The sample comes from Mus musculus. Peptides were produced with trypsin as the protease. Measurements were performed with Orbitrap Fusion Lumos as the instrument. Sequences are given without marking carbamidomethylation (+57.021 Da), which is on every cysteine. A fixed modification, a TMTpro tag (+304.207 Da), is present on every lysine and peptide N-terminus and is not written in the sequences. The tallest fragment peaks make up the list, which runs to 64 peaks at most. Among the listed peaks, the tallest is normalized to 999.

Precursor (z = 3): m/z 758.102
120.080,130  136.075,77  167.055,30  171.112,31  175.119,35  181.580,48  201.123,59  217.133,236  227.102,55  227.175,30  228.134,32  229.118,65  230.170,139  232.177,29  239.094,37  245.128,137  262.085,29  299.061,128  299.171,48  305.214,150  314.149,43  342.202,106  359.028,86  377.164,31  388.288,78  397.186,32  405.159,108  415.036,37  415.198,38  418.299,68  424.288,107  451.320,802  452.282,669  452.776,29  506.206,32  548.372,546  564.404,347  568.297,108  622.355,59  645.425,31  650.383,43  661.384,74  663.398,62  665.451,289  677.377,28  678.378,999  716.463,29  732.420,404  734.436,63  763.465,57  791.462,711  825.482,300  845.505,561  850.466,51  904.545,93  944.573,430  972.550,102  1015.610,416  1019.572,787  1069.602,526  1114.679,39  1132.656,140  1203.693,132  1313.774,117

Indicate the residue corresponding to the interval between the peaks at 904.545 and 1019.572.
The spacing of 115.027 matches aspartate (D), whose residue mass is 115.027.

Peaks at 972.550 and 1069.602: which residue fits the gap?
The match is proline (P): gap 97.052, residue mass 97.053.

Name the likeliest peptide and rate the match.
FPEILDLAPFCTLK
Estimated probability: 99%
Also possible: none found

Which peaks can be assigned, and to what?
immonium F	120.080
int LD-CO	201.123
int PF-CO	217.133
int PE	227.102
int IL	227.175
int LD	229.118
int PF	245.128
int CT	262.085
intact tag	305.214
int ILD	342.202
int PFC	405.159
a1	424.288
y1	451.320
b1	452.282
int PFCT	506.206
y2	564.404
int PEILD	568.297
a3	650.383
y3	665.451
b3	678.378
y10-H2O^2	732.420
a4	763.465
b4	791.462
y4	825.482
b5	904.545
y5	972.550
b6	1019.572
y6	1069.602
b7	1132.656
b8	1203.693
Probably mixed in: INEAIVAVQAIIADPK (3+), giving y2 548.372, b3 661.384, y3 663.398, y4 734.436, b5 845.505, b6 944.573, b7 1015.610, b8 1114.679, b10 1313.774